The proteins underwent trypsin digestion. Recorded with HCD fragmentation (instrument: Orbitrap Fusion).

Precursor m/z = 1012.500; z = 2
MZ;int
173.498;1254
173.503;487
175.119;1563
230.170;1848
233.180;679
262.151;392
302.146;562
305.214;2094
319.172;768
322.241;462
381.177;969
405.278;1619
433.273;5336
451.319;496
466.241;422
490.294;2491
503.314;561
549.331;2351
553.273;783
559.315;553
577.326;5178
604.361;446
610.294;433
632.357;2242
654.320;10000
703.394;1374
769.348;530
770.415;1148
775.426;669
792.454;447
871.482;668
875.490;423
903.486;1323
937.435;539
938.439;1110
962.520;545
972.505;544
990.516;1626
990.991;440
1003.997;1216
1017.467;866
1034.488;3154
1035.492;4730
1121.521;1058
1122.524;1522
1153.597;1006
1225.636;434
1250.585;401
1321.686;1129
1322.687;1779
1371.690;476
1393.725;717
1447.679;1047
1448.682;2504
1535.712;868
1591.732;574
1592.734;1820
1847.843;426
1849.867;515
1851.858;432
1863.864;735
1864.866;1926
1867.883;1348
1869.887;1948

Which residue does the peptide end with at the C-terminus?
R, that is, arginine.

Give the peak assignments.
175.119 -> y1; 262.151 -> y2; 302.146 -> y3-NH3; 305.214 -> cleaved tag; 319.172 -> y3; 381.177 -> internal-PPAD; 405.278 -> a1; 433.273 -> b1; 466.241 -> y4; 490.294 -> b2; 549.331 -> a3; 553.273 -> y5; 559.315 -> b3-H2O; 577.326 -> b3; 654.320 -> y6; 769.348 -> y7; 775.426 -> b5; 875.490 -> a6; 903.486 -> b6; 937.435 -> y9; 962.520 -> a7; 972.505 -> b7-H2O; 990.516 -> b7; 1003.997 -> prec-NH3++; 1017.467 -> y10-NH3; 1034.488 -> y10; 1121.521 -> y11; 1447.679 -> y14; 1591.732 -> y16

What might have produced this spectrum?
1. [TMTpro]-QGSPTQSPPADTSFGSR - 99%

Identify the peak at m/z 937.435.
Identity of m/z 937.435: y9 - the last 9 residues (PADTSFGSR), charge 1+.

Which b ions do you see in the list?
b1, b2, b3, b5, b6 and b7.

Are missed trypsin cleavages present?
No missed cleavages.

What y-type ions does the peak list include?
y1, y2, y3, y4, y5, y6, y7, y9, y10, y11, y14 and y16.